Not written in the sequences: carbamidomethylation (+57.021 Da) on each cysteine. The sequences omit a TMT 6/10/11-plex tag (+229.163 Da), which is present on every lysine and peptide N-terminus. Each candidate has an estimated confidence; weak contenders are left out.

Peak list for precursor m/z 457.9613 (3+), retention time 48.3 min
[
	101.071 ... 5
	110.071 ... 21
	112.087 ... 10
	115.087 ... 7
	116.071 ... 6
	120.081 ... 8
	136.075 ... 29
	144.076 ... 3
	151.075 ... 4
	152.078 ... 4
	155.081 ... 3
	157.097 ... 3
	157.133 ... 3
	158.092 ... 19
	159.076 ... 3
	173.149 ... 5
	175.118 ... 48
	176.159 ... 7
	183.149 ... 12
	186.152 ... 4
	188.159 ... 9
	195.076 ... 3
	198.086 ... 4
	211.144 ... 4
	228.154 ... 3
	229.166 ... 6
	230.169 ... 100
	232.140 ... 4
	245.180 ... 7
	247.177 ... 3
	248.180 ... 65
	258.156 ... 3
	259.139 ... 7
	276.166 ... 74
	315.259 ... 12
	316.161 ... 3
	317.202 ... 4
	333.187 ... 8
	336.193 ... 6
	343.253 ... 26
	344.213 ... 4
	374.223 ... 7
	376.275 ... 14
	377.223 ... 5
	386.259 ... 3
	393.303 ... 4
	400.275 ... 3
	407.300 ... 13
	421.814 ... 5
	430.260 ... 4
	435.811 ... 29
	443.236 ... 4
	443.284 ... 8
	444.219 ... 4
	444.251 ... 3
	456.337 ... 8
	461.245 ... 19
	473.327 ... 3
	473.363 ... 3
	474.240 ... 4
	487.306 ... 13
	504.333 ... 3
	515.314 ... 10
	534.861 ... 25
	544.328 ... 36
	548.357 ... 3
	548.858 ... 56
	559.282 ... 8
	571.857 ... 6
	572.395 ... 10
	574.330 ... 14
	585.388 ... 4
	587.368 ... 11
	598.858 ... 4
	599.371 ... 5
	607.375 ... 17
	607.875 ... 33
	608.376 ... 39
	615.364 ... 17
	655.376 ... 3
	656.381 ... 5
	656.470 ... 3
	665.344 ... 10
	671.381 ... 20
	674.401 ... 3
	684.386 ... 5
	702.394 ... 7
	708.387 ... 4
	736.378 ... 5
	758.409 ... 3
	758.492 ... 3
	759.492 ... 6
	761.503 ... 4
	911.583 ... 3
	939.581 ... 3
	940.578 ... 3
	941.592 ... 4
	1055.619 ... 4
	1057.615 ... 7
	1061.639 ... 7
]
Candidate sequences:
1) LLKGPETR | 98%
Mods: only the fixed ones
Elemental formula: C56[13C]8H112N14[15N]2O16
Calculated mass: 1370.8651 Da
Mass error: -2.2 ppm
Share of listed intensity explained: 38%
Residues the ladder does not order: P5-E6
Interpreted peaks:
112.09 immonium R-17
158.09 y1-17
175.12 y1
230.17 intact tag
258.16 y2-18
259.14 y2-17
276.17 y2
315.26 a1
343.25 b1
407.30 b3(2+)
435.81 b4(2+)
456.34 b2
515.31 y7(2+)
548.86 b6(2+)
559.28 y5

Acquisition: Species sampled: Mus musculus. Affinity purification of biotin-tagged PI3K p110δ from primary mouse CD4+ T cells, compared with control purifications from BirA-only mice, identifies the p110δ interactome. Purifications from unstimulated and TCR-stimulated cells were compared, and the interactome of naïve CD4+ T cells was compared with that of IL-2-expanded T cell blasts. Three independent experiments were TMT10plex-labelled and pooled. The sample: material: CD4+ T cell blasts; extract: streptavidin affinity purification; mixed: p110δ-AviTag vs control pull-down, unstimulated vs TCR-stimulated. The protease here was trypsin. Instrument: Q Exactive Plus (fragmentation by HCD).